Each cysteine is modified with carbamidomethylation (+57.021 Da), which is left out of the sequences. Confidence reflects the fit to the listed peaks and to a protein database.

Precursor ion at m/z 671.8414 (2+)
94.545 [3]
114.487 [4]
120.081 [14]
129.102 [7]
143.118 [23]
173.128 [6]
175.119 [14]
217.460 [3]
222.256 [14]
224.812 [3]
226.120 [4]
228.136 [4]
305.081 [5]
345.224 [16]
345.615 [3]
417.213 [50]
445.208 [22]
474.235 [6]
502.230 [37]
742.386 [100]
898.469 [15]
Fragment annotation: {"742.386": "y7", "417.213": "a4", "502.230": "b5", "445.208": "b4", "345.224": "y3", "898.469": "y9", "175.119": "y1", "474.235": "a5", "228.136": "int. GIG", "226.120": "int. PQ"}
Sequences that fit:
  (pyro)-QYGIGVPQGDVAR (confidence 90%)
Mods: cyclisation to pyroglutamate on the N-terminus | Chemical formula: C59H91N17O19 | Intensity explained: 76% | Residues the ladder does not order: Q1-I4, P7-D10, V11-A12

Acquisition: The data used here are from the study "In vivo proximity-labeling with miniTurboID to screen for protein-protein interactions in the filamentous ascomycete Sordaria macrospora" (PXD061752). The sample under study is from Sordaria macrospora. Recorded for this sample: material: mycelium, biotin affinity-enriched proteins; medium: Biomalt maize medium. The sample was digested using trypsin. MS used: Q Exactive HF. Processing: isotope clusters collapsed and converted to charge 1; other peaks left as measured.